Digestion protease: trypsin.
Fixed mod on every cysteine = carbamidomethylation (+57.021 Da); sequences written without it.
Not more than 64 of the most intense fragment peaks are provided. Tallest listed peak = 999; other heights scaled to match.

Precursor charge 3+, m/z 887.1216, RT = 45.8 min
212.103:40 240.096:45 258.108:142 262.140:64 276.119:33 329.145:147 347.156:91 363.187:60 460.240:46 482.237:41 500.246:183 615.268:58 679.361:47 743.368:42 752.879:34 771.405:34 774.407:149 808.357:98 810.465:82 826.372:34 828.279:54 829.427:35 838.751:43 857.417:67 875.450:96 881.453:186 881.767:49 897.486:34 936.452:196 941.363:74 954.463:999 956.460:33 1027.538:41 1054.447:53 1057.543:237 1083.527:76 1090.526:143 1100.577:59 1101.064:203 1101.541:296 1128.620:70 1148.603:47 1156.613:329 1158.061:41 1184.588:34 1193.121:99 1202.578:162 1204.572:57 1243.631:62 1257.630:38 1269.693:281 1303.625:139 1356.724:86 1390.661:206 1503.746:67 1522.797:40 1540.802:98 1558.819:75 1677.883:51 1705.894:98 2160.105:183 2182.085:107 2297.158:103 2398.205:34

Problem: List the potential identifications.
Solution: SSTALSARPWVLSTTFPNKDHTDK [confident]

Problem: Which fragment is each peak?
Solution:
212.103  PN internal
258.108  b3-H2O+
262.140  y2+
276.119  b3+
329.145  b4-H2O+
347.156  b4+
363.187  y3+
460.240  b5+
482.237  y4-H2O+
500.246  y4+
615.268  y5+
743.368  y6+
771.405  b15-NH3++
774.407  b8+
857.417  y7+
881.453  parent-NH3+++
936.452  y8-H2O+
954.463  y8+
1057.543  b10+
1083.527  y9-H2O+
1101.541  y9+
1128.620  a11+
1156.613  b11+
1202.578  y10+
1269.693  b12+
1303.625  y11+
1356.724  b13+
1390.661  y12+
1503.746  y13+
1540.802  b15-H2O+
1558.819  b15+
1705.894  b16+
2160.105  b20+
2182.085  y19-H2O+
2297.158  b21+
2398.205  b22+
Another precursor seems to contribute: HEDGEMEIISSTQNPNEAQAYAAR, 3+, precursor 887.73. Ions: b7+ 828.279, b8+ 941.363, b9+ 1054.447, y10+ 1090.526, y11+ 1204.572